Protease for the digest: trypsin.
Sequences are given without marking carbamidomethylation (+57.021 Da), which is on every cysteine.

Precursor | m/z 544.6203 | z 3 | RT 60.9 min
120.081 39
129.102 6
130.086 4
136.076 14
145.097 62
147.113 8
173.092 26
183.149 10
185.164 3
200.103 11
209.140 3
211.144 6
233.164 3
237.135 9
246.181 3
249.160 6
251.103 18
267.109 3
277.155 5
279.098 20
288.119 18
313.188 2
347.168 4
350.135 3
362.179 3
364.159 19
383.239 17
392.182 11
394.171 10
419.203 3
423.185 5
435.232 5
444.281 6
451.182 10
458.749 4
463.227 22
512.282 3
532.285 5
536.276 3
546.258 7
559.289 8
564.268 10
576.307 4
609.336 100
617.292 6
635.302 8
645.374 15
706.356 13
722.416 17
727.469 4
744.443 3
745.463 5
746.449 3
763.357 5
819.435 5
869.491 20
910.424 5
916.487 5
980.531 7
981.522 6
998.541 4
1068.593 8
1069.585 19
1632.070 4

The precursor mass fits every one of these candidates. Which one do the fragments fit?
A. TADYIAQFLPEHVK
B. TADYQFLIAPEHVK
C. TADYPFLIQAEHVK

TADYIAQFLPEHVK, listed as A. In terms of matched b and y ions, the counts are 15 for A, 8 for B and 7 for C.

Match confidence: confident, 99%
Assigned peaks:
- y5, 609.336
- a2, 145.097
- immonium F, 120.081
- b2, 173.092
- int(PEHV), 463.227
- int(DY), 279.098
- y7, 869.491
- int(PEH), 364.159
- b3, 288.119
- int(DY-CO), 251.103
- y3, 383.239
- y6, 722.416
- immonium Y, 136.076
- int(AQ), 200.103
- int(DYI), 392.182
- int(LP-CO), 183.149
- b4, 451.182
- b5, 564.268
- int(HV), 237.135
- b6, 635.302
- y1, 147.113
- y9, 1068.593
- y8-NH3, 980.531
- b5-H2O, 546.258
- y1-H2O, 129.102
- int(YI-CO), 249.160
- int(LP), 211.144
- b6-H2O, 617.292
- b7, 763.357
- a4, 423.185
- int(YI), 277.155
- b8, 910.424
- y1-NH3, 130.086
- y2, 246.181
- y4, 512.282
- int(HV-CO), 209.140
- int(EH), 267.109
- int(ADY), 350.135
- int(IAQ), 313.188